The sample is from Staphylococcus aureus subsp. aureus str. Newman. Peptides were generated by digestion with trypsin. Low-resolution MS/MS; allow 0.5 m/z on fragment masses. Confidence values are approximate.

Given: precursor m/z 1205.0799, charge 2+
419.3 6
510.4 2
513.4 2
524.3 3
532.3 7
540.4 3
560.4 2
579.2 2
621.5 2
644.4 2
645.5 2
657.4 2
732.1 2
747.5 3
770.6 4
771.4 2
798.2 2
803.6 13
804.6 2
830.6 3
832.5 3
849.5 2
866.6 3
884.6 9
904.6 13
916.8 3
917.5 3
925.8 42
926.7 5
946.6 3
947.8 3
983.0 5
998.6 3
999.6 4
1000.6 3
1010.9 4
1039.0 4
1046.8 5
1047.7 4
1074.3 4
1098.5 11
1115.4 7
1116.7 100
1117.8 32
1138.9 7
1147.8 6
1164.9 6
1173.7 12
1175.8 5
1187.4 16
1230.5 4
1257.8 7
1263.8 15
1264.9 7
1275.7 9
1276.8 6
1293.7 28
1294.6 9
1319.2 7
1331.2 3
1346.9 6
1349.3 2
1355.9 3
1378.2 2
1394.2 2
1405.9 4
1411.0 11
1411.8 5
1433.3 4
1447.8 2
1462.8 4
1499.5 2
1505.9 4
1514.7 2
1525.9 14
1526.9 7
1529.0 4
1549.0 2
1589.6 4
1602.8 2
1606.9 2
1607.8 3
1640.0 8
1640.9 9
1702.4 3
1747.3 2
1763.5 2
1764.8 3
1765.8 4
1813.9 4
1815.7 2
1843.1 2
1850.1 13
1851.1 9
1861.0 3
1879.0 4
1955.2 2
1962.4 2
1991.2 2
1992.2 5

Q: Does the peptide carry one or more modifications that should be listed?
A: Yes. Reportable: oxidation on M11 and a heavy SILAC label on R21.

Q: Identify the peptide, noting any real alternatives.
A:
- ITTEDPLNDFM[Oxidation]PDTGTIIAYR[Label:13C(6)15N(4)] (99%)

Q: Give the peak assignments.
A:
- y3, 419.3
- y5, 645.5
- y7, 803.6
- y8, 904.6
- y10, 1116.7
- y11, 1263.8
- y12, 1411.0
- y13, 1525.9
- y14, 1640.0
- y16, 1850.1
- y16^2, 925.8
- y19^2, 1098.5
- b5, 560.4
- b6, 657.4
- b7, 770.6
- b8, 884.6
- b9, 999.6
- b11, 1293.7
- b13, 1505.9
- b14, 1606.9
- b16, 1764.8
- b18, 1991.2
- b8-H2O, 866.6
- b11-H2O, 1275.7
- b17-NH3, 1861.0
- b7 13C, 771.4
- y7 13C, 804.6
- b9 13C, 1000.6
- y10 13C, 1117.8
- y11 13C, 1264.9
- b11-H2O 13C, 1276.8
- b11 13C, 1294.6
- y12 13C, 1411.8
- y13 13C, 1526.9
- b14 13C, 1607.8
- y14 13C, 1640.9
- b16 13C, 1765.8
- y16 13C, 1851.1

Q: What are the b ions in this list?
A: b5, b6, b7, b8, b9, b11, b13, b14, b16 and b18.

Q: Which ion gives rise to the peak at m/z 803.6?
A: The identity of the m/z 803.6 peak is y7: the last 7 residues (GTIIAYR), charge 1+.

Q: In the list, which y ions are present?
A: y3, y5, y7, y8, y10, y11, y12, y13, y14, y16 and y19.